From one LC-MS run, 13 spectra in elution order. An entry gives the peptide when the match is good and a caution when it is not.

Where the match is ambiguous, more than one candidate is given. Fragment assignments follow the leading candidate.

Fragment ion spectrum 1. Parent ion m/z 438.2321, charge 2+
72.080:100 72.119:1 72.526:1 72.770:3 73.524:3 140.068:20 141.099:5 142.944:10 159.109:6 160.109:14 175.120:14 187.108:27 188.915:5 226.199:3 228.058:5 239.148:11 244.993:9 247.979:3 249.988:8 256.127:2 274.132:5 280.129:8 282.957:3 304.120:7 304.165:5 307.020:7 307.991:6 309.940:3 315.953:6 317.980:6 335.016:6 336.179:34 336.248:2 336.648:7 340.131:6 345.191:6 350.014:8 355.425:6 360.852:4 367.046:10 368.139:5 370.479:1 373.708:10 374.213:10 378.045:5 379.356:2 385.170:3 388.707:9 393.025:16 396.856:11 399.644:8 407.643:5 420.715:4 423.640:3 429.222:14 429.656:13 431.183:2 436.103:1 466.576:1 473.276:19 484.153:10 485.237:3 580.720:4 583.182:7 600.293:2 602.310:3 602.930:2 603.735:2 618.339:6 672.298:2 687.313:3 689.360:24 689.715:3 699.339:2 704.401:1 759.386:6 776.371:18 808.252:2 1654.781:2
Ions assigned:
| m/z | ion |
|---|---|
| 72.08 | imm V |
| 175.12 | y1 |
| 187.11 | b2 |
| 256.13 | b3-H2O |
| 336.18 | y6-H2O 2+ |
| 374.21 | y3 |
| 385.17 | b4-H2O |
| 429.22 | precursor-H2O 2+ |
| 473.28 | y4 |
| 689.36 | y6 |
Proposed sequence: VSSEVAQR 85%; alternatively another sequence or form 15%

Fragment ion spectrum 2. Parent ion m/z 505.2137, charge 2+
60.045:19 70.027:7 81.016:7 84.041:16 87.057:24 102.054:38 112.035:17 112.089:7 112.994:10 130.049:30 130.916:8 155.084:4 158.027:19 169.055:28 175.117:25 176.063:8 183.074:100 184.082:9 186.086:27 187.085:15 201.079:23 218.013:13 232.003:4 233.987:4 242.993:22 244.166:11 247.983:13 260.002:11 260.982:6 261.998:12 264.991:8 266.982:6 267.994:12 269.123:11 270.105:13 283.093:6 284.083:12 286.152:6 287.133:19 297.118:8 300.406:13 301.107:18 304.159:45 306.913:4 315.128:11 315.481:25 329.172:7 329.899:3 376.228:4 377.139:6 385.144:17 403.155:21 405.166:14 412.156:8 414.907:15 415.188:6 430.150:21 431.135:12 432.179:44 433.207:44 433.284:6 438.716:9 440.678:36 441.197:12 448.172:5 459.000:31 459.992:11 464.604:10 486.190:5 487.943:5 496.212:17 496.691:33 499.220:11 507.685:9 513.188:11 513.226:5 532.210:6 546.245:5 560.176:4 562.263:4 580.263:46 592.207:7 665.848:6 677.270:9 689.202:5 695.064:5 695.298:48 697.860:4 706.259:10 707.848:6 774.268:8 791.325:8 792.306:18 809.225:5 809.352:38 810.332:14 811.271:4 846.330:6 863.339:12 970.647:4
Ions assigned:
| m/z | ion |
|---|---|
| 60.05 | imm S |
| 102.05 | a1 |
| 130.05 | b1 |
| 175.12 | y1 |
| 183.07 | b2-H2O |
| 186.09 | internal AN |
| 286.15 | y2-H2O |
| 287.13 | a3 |
| 297.12 | b3-H2O |
| 304.16 | y2 |
| 315.13 | b3 |
| 405.17 | y6 2+ |
| 415.19 | y3-H2O |
| 430.15 | b4 |
| 432.18 | y7-NH3 2+ |
| 433.21 | y3 |
| 496.21 | precursor-H2O 2+ |
| 496.69 | precursor-NH3 2+ |
| 562.26 | y4-H2O |
| 580.26 | y4 |
| 695.30 | y5 |
| 706.26 | b6 |
| 791.33 | y6-H2O |
| 792.31 | y6-NH3 |
| 809.35 | y6 |
| 863.34 | y7-NH3 |
Proposed sequence: (ac)-SANDFEER 99%

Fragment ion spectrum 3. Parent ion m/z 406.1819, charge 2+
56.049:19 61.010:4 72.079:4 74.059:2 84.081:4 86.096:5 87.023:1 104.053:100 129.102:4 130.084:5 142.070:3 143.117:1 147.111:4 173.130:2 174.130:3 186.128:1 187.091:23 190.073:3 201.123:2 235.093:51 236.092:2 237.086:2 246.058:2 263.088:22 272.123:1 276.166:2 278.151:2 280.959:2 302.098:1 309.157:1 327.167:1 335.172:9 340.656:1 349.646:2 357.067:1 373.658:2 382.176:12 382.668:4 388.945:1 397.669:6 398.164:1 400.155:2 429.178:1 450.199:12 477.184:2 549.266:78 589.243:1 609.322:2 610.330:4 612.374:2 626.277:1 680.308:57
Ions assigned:
| m/z | ion |
|---|---|
| 72.08 | imm V |
| 84.08 | imm K-NH3 |
| 104.05 | imm M |
| 129.10 | y1-H2O |
| 130.08 | y1-NH3 |
| 147.11 | y1 |
| 235.09 | a2 |
| 263.09 | b2 |
| 272.12 | internal VDG |
| 278.15 | y2 |
| 335.17 | y3 |
| 340.66 | y6 2+ |
| 397.67 | precursor-NH3 2+ |
| 450.20 | y4 |
| 477.18 | b4 |
| 549.27 | y5 |
| 680.31 | y6 |
Proposed sequence: MMVDGMK 90%

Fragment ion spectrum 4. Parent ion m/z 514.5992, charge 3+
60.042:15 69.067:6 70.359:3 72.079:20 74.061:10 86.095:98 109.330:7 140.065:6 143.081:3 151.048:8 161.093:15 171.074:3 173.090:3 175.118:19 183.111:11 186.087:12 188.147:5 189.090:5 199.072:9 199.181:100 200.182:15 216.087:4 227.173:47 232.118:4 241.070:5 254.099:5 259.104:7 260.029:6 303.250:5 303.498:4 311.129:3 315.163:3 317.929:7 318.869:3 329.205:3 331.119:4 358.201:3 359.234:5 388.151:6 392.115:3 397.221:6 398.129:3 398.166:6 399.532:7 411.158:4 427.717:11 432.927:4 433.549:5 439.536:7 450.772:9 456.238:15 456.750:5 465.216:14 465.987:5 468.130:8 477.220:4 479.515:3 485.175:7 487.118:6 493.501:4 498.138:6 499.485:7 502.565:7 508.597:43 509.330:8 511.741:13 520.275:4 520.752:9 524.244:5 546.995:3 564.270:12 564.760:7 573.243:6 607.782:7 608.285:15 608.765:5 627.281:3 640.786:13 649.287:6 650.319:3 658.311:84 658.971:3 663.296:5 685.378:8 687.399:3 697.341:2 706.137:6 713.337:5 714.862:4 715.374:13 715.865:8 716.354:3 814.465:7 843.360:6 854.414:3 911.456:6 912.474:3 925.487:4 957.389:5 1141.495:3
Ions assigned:
| m/z | ion |
|---|---|
| 72.08 | imm V |
| 86.10 | imm L/I |
| 175.12 | y1 |
| 199.18 | a2 |
| 227.17 | b2 |
| 331.12 | internal SEGG |
| 359.23 | y3 |
| 411.16 | internal SHDA |
| 427.72 | y8 2+ |
| 456.24 | y9 2+ |
| 508.60 | precursor-H2O 3+ |
| 511.74 | y10-H2O 2+ |
| 520.75 | y10 2+ |
| 564.27 | y11 2+ |
| 607.78 | y12 2+ |
| 658.31 | y13 2+ |
| 714.86 | y14 2+ |
| 911.46 | y9 |
Proposed sequence: IITSSEGGVSHDAIR 99%

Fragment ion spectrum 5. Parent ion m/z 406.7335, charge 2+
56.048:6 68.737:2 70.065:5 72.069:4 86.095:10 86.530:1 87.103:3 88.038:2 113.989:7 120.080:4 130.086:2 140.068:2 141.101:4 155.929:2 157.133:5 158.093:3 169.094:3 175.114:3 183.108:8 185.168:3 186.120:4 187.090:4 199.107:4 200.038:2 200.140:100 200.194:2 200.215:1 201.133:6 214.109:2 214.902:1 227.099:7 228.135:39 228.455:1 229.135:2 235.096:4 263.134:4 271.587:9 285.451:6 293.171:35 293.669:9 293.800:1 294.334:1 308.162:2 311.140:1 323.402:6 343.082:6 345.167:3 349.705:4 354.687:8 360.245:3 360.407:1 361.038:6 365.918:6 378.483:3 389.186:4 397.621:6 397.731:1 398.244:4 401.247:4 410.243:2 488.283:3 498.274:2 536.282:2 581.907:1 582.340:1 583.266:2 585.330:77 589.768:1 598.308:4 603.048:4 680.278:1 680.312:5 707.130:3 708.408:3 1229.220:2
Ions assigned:
| m/z | ion |
|---|---|
| 70.07 | imm P |
| 86.10 | imm L/I |
| 158.09 | y1-NH3 |
| 200.14 | a2 |
| 228.14 | b2 |
| 293.17 | y5 2+ |
| 308.16 | b3-NH3 |
| 397.73 | precursor-H2O 2+ |
| 488.28 | y4 |
| 585.33 | y5 |
Proposed sequence: NLPEALR 30%; alternatively another sequence or form 70%

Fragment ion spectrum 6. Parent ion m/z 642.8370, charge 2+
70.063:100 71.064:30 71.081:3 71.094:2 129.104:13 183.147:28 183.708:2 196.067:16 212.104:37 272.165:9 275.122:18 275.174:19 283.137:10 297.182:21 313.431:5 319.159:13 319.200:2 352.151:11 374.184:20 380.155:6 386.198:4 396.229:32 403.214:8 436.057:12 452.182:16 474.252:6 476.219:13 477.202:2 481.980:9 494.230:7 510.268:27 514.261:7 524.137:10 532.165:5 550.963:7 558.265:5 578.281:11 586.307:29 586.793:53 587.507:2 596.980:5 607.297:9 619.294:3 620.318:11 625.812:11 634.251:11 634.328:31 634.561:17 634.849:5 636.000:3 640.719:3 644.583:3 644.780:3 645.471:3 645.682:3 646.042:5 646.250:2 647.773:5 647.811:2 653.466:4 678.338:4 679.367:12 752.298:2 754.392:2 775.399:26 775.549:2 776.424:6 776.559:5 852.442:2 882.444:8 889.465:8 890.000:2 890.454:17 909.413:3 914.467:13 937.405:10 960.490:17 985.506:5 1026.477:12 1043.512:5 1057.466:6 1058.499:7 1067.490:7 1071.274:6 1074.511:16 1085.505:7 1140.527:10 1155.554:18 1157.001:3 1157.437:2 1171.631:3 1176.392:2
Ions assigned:
| m/z | ion |
|---|---|
| 70.06 | imm P |
| 129.10 | y1-H2O |
| 183.15 | a2 |
| 275.17 | y3 |
| 386.20 | y4-NH3 |
| 396.23 | b4 |
| 510.27 | b5 |
| 514.26 | y5-NH3 |
| 558.27 | internal PFQQG |
| 586.31 | y11 2+ |
| 634.33 | precursor-NH3 2+ |
| 754.39 | b7 |
| 775.40 | y7 |
| 882.44 | b8 |
| 889.47 | y8 |
| 960.49 | y9 |
| 1074.51 | y10 |
Proposed sequence: IPNANPFQQGAK 99%

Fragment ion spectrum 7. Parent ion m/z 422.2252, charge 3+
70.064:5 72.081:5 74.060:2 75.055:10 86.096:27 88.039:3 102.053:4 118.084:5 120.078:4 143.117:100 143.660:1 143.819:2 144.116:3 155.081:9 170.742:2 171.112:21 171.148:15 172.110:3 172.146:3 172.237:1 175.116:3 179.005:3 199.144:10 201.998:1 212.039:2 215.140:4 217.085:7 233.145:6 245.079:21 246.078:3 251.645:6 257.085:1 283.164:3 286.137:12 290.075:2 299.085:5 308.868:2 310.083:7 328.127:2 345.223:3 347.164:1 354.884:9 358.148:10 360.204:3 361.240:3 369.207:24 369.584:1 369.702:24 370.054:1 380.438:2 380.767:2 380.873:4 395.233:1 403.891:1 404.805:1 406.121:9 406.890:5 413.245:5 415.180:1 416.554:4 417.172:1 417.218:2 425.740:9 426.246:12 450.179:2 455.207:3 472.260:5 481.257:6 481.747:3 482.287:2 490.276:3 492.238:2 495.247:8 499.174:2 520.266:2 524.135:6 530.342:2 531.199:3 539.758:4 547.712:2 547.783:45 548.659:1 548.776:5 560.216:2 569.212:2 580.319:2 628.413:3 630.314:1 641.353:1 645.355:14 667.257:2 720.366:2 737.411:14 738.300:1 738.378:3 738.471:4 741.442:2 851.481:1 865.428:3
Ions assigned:
| m/z | ion |
|---|---|
| 70.06 | imm P |
| 74.06 | imm T |
| 86.10 | imm L/I |
| 88.04 | imm D |
| 102.05 | imm E |
| 143.12 | a2 |
| 155.08 | internal PG |
| 171.11 | b2 |
| 175.12 | y1 |
| 283.16 | y5-H2O 2+ |
| 286.14 | b3 |
| 345.22 | y3 |
| 360.20 | y7-H2O 2+ |
| 369.21 | y7 2+ |
| 415.18 | b4 |
| 416.55 | precursor-NH3 3+ |
| 425.74 | y8 2+ |
| 481.26 | y9-H2O 2+ |
| 481.75 | y9-NH3 2+ |
| 482.29 | y4 |
| 490.28 | y9 2+ |
| 547.78 | y10 2+ |
| 720.37 | y7-NH3 |
| 737.41 | y7 |
Proposed sequence: GIDELPGTHLGR 99%

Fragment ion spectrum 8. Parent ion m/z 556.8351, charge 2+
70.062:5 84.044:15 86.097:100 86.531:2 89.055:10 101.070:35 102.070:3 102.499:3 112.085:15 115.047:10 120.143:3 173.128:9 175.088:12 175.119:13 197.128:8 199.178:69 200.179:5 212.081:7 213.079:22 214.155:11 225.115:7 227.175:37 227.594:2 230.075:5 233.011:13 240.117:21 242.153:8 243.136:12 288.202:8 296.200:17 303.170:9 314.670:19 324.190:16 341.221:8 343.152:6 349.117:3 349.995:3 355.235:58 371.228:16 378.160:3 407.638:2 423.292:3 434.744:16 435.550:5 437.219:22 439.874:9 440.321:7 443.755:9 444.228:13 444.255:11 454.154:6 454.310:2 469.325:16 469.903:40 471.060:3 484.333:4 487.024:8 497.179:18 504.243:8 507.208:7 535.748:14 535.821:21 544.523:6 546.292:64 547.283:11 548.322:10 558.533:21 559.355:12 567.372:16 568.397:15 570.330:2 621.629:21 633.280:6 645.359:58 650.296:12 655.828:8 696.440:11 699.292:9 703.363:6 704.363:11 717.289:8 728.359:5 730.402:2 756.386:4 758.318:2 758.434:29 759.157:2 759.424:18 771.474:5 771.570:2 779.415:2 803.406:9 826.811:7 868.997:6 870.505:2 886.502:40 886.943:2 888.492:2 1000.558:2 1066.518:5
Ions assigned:
| m/z | ion |
|---|---|
| 84.04 | imm E-H2O |
| 86.10 | imm L/I |
| 101.07 | imm Q |
| 175.12 | y1 |
| 199.18 | a2 |
| 214.16 | internal LQ-CO |
| 227.18 | b2 |
| 242.15 | internal LQ |
| 243.14 | internal EL |
| 288.20 | y2 |
| 314.67 | y5-NH3 2+ |
| 341.22 | internal QLV |
| 355.24 | b3 |
| 434.74 | y7-H2O 2+ |
| 443.76 | y7 2+ |
| 546.29 | y4 |
| 548.32 | precursor-NH3 2+ |
| 645.36 | y5 |
| 696.44 | b6 |
| 758.43 | y6 |
| 886.50 | y7 |
Proposed sequence: LLQLVEELR 99%

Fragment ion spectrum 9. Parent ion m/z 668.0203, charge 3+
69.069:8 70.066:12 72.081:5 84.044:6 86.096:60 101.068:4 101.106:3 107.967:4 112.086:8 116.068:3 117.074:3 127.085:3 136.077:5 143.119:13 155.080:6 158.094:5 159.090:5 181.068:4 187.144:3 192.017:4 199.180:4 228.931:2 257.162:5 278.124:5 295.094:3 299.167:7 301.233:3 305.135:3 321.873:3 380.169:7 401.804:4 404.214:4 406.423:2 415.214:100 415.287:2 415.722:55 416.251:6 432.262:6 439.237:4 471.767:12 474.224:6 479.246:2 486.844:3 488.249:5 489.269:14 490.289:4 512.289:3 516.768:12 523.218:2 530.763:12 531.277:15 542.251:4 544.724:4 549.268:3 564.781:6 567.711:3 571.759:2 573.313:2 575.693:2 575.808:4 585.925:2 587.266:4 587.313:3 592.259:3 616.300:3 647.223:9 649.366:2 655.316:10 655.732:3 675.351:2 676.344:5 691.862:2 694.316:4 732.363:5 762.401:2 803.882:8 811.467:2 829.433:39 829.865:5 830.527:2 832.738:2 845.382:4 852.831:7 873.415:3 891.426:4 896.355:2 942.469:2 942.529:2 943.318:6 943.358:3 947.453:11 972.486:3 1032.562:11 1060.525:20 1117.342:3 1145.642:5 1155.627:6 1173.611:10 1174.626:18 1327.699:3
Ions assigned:
| m/z | ion |
|---|---|
| 70.07 | imm P |
| 72.08 | imm V |
| 84.04 | imm E-H2O |
| 86.10 | imm L/I |
| 112.09 | imm R-NH3 |
| 127.09 | internal PG-CO |
| 143.12 | a2 |
| 155.08 | internal PG |
| 158.09 | y1-NH3 |
| 159.09 | imm W |
| 257.16 | y2-NH3 |
| 299.17 | b3 |
| 380.17 | b7-H2O 2+ |
| 415.21 | y8 2+ |
| 432.26 | y4 |
| 471.77 | y9 2+ |
| 474.22 | b9 2+ |
| 489.27 | y5 |
| 530.76 | b10 2+ |
| 587.31 | b11 2+ |
| 675.35 | y6 |
| 732.36 | y7 |
| 829.43 | y8 |
| 873.42 | b8-NH3 |
| 942.53 | y9 |
| 947.45 | b9 |
| 1060.53 | b10 |
| 1155.63 | b11-H2O |
| 1173.61 | b11 |
| 1327.70 | b13 |
Proposed sequence: LGQPEHDLGLIPGWGGTVR 90%

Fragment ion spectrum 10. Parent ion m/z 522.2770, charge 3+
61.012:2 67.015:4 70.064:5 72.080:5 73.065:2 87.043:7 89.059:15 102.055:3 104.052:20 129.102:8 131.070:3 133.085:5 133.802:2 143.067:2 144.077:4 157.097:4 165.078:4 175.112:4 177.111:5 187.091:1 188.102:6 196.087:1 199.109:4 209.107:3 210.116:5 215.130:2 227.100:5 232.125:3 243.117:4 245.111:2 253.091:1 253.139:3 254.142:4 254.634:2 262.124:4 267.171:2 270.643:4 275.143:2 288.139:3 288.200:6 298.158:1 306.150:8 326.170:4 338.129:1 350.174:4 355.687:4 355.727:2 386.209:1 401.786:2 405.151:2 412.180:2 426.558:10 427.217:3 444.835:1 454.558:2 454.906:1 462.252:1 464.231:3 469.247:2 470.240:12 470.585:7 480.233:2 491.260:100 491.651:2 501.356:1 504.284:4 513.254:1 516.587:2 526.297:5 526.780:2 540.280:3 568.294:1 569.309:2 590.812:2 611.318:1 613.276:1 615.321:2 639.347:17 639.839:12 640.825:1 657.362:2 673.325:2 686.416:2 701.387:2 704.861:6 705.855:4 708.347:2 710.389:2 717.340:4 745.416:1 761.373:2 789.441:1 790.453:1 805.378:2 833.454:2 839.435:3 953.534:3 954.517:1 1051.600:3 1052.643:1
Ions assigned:
| m/z | ion |
|---|---|
| 70.06 | imm P |
| 72.08 | imm V |
| 102.06 | imm E |
| 104.05 | imm M |
| 129.10 | a2 |
| 157.10 | b2 |
| 270.64 | y4 2+ |
| 288.14 | b3 |
| 288.20 | y2 |
| 326.17 | internal PEV |
| 386.21 | y3-NH3 |
| 470.24 | y12 3+ |
| 516.59 | precursor-NH3 3+ |
| 526.30 | y9 2+ |
| 540.28 | y4 |
| 568.29 | internal PEVIE |
| 590.81 | y10 2+ |
| 639.35 | y5 |
| 704.86 | y12 2+ |
| 710.39 | y6 |
| 839.44 | y7 |
| 1051.60 | y9 |
Proposed sequence: GVMPEVIEAVHDLR 99%

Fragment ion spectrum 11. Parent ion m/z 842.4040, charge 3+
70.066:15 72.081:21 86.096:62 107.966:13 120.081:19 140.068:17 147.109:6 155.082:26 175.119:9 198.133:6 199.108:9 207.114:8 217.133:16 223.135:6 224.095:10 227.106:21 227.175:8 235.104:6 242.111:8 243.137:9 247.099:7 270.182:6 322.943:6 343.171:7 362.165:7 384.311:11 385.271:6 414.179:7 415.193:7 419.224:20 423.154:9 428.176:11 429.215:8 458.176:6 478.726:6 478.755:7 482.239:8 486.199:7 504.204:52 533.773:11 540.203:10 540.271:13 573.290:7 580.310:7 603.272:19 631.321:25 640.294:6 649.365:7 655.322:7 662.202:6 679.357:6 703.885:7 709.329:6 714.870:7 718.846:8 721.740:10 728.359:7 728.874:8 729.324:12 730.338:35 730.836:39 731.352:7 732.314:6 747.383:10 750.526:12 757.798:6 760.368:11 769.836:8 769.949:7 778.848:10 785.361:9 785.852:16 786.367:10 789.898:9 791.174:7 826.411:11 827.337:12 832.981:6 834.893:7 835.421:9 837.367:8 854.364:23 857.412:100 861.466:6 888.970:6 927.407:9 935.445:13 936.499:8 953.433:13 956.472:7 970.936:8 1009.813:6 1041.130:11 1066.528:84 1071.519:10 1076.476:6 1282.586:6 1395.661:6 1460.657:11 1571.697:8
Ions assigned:
| m/z | ion |
|---|---|
| 70.07 | imm P |
| 72.08 | imm V |
| 86.10 | imm L/I |
| 120.08 | imm F |
| 155.08 | internal PG |
| 175.12 | y1 |
| 242.11 | internal PGS |
| 414.18 | b3 |
| 429.22 | y7 2+ |
| 504.20 | internal PGSFD |
| 533.77 | b10 2+ |
| 573.29 | b11-H2O 2+ |
| 603.27 | internal PGSFDV |
| 631.32 | y5 |
| 718.85 | b14-H2O 2+ |
| 730.34 | y13 2+ |
| 730.84 | y13 2+ M+1 |
| 760.37 | y6 |
| 785.36 | b15 2+ |
| 834.89 | b16 2+ |
| 837.37 | b8-NH3 |
| 854.36 | b8 |
| 857.41 | y7 |
| 935.45 | b9-H2O |
| 953.43 | b9 |
| 956.47 | y8 |
| 1066.53 | b10 |
| 1071.52 | y9 |
Proposed sequence: EFHPQGASVIPGSFDVPEPDPFR 90%

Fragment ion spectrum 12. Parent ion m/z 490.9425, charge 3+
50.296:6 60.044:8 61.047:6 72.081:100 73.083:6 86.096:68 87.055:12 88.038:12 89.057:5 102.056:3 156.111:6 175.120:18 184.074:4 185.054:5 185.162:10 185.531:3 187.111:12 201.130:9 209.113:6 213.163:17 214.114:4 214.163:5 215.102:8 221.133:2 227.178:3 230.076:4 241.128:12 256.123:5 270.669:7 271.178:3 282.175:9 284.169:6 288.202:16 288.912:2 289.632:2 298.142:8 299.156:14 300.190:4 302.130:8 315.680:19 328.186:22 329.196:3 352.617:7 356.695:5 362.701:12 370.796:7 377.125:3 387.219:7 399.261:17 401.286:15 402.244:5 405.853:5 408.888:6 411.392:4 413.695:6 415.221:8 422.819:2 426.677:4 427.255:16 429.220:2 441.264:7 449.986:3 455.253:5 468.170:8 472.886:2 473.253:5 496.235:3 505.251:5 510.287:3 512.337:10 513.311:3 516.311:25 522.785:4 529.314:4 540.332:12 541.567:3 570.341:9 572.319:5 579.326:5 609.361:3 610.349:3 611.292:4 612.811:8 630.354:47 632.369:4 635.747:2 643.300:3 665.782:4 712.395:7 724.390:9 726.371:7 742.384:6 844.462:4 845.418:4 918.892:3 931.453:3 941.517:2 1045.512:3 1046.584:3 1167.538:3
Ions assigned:
| m/z | ion |
|---|---|
| 60.04 | imm S |
| 72.08 | imm V |
| 73.08 | imm V M+1 |
| 86.10 | imm L/I |
| 87.06 | imm N |
| 88.04 | imm D |
| 175.12 | y1 |
| 185.16 | a2 |
| 213.16 | b2 |
| 215.10 | internal VD |
| 230.08 | internal ND |
| 271.18 | y2-NH3 |
| 288.20 | y2 |
| 300.19 | a3 |
| 315.68 | y5 2+ |
| 328.19 | b3 |
| 399.26 | a4 |
| 401.29 | y3 |
| 427.26 | b4 |
| 516.31 | y4 |
| 522.79 | y9 2+ |
| 540.33 | b5 |
| 572.32 | y10 2+ |
| 609.36 | b6-H2O |
| 630.35 | y5 |
| 712.40 | y6-NH3 |
| 724.39 | b7-H2O |
| 742.38 | b7 |
| 844.46 | y7 |
Proposed sequence: LVDVISDVNDLIR 99%

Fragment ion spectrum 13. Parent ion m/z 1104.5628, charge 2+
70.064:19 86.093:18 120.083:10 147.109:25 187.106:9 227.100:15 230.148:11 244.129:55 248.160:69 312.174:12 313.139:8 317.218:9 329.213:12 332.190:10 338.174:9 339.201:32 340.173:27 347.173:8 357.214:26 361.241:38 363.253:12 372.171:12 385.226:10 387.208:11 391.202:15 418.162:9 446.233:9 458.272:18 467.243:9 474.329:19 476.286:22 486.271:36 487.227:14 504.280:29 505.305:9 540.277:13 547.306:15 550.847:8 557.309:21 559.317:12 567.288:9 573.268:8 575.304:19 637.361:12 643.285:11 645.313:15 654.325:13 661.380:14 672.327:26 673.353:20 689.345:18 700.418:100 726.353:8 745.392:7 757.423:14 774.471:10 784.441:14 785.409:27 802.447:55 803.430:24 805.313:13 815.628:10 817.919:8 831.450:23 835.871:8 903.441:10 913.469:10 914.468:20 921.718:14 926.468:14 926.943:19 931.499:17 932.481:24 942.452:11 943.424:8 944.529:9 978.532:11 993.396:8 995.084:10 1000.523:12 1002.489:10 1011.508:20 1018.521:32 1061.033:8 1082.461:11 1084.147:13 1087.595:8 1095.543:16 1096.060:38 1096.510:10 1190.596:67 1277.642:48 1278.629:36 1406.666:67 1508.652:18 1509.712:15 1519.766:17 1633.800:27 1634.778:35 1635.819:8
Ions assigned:
| m/z | ion |
|---|---|
| 70.06 | imm P |
| 120.08 | imm F |
| 187.11 | b2 |
| 227.10 | internal PE |
| 230.15 | y2-H2O |
| 244.13 | b3 |
| 248.16 | y2 |
| 339.20 | b4-H2O |
| 357.21 | b4 |
| 361.24 | y3 |
| 474.33 | y4 |
| 476.29 | a5 |
| 486.27 | b5-H2O |
| 504.28 | b5 |
| 557.31 | b6-H2O |
| 672.33 | b7-NH3 |
| 700.42 | y6 |
| 784.44 | b8-H2O |
| 785.41 | b8-NH3 |
| 802.45 | b8 |
| 831.45 | y7 |
| 913.47 | b9-H2O |
| 914.47 | b9-NH3 |
| 926.47 | y16 2+ |
| 931.50 | b9 |
| 978.53 | y8 |
| 1000.52 | b10-H2O |
| 1011.51 | y18 2+ |
| 1018.52 | b10 |
| 1061.03 | y19 2+ |
| 1095.54 | precursor-H2O 2+ |
| 1096.06 | precursor-NH3 2+ |
| 1190.60 | y10 |
| 1277.64 | y11 |
| 1406.67 | y12 |
| 1519.77 | y13 |
| 1633.80 | y14 |
Proposed sequence: SVGLFANIESPDFMPELITK 99%

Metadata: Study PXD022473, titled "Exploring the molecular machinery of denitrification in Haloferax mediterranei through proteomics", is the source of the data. Biological source: Haloferax mediterranei ATCC 33500. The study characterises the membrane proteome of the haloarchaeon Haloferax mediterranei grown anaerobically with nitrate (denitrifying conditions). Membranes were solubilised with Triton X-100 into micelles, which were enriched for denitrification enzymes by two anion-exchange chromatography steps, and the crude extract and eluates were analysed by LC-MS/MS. The sample: strain: R-4 (ATCC 33500); material: membrane fraction (detergent micelles); genotype: wild type; treatment: anaerobic with 50 mM nitrate (denitrifying); time: 6 days anaerobic incubation; medium: 20% salt water with 0.5% yeast extract; extract: Triton X-100 solubilised membrane proteins; method: reversed-phase peptide LC, positive ESI QTOF, Auto MS/MS. Protein digestion was performed with trypsin. The experiment used CID for fragmentation.